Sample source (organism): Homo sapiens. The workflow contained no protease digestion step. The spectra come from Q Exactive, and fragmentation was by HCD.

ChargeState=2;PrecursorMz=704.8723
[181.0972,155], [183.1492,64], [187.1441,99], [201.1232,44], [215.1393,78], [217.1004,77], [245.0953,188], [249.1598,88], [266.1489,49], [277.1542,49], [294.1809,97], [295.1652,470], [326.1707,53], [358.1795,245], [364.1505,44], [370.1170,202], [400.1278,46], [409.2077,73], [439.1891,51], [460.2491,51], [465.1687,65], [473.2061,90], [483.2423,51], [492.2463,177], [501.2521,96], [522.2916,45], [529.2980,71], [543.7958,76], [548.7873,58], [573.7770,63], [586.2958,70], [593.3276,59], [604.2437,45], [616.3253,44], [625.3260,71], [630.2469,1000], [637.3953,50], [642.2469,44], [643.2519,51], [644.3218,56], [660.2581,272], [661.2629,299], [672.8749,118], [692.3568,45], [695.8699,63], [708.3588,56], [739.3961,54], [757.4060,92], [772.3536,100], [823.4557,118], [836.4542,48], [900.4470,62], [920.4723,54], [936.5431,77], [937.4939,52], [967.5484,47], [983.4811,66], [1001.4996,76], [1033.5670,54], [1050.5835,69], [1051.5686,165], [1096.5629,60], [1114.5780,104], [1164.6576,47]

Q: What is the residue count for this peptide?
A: Residue count: 12.

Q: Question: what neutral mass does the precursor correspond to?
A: Multiplying (m/z − 1.00728) by 2 gives a neutral mass of 1407.730 Da.

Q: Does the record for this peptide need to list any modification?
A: The answer is yes: oxidation on M1.

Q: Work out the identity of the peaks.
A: 295.1652 y2 +YL; 637.3953 y5 +KTI; 823.4557 y7 +GE; 936.5431 y8 +L; 1051.5686 y9 +D; 1164.6576 y10 +I; 245.0953 b2 +M(+15.99)P; 358.1795 b3 +I; 473.2061 b4 +D; 586.2958 b5 +L; 772.3536 b7 +GE; 900.4470 b8 +K; 1001.4996 b9 +T; 501.2521 b9++; 1114.5780 b10 +I; 277.1542 y2-H2O; 1033.5670 y9-H2O; 181.0972 b2-CH4SO; 294.1809 b3-CH4SO; 409.2077 b4-CH4SO; 522.2916 b5-CH4SO; 708.3588 b7-CH4SO; 836.4542 b8-CH4SO; 937.4939 b9-CH4SO; 983.4811 b9-H2O; 492.2463 b9-H2O++; 1050.5835 b10-CH4SO; 1096.5629 b10-H2O; 548.7873 b10-H2O++; 217.1004 a2; 672.8749 parent-CH4SO++; 695.8699 parent-H2O++; 326.1707 internal-PID

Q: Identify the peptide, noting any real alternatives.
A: M(+15.99)PIDLGEKTIYL - very high

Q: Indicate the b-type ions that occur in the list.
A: b2, b3, b4, b5, b7, b8, b9 and b10.

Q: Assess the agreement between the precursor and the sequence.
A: Taking 704.8733 as the calculated m/z, the error equals -1.4 ppm.

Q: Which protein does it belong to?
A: Intermembrane lipid transfer protein VPS13A (VPS13A, Q96RL7), residues 2477 to 2488.